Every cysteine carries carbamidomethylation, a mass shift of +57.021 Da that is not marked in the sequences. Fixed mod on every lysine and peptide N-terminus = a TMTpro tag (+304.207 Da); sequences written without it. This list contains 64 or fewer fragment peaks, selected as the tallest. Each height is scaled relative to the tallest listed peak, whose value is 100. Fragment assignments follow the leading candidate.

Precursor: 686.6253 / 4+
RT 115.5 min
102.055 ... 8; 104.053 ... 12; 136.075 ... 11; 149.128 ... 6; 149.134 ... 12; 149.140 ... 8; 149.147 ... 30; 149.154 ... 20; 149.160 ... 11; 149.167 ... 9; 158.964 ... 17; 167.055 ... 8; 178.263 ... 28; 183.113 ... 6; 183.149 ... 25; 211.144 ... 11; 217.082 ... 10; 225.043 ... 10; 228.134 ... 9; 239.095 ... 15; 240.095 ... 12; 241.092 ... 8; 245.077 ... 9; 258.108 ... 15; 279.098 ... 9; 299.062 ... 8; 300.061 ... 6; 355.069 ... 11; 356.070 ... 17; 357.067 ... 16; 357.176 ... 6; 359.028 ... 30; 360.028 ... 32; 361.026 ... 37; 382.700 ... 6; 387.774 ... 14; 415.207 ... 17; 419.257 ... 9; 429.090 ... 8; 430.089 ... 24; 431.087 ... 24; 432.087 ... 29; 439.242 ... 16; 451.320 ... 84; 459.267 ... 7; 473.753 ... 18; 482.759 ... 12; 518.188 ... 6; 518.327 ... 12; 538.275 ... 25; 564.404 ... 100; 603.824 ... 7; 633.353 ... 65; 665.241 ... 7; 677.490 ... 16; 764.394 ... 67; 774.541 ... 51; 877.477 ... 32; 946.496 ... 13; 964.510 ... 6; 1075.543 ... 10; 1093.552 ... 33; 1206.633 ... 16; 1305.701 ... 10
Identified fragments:
451.32	y1 +K
564.40	y2 +L
677.49	y3 +I
774.54	y4 +P
387.77	y4++
419.26	b1 +N
518.33	b2 +V
633.35	b3 +D
764.39	b4 +M
877.48	b5 +L
964.51	b6 +S
1093.55	b7 +E
1206.63	b8 +L
1305.70	b9 +V
946.50	b6-H2O
1075.54	b7-H2O
183.15	int PI-CO
211.14	int PI
217.08	int SE
228.13	int VQ
245.08	int DE
258.11	int QE
279.10	int YD
357.18	int VQE
102.06	imm E
104.05	imm M
136.08	imm Y
Top candidate: NVDMLSELVQEYDEPILK
Confidence: very strong, 99%
Modifications: only the fixed ones
Elemental formula: C110[13C]14H201N23[15N]4O39S
Intensity explained: 54%
Taxon: Mus musculus

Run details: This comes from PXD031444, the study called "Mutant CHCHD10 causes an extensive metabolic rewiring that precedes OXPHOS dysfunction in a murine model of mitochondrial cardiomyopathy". organism=Mus musculus. Conditions of this sample: material: heart. Peptides were generated by digestion with trypsin. Acquired on Orbitrap Fusion Lumos with HCD.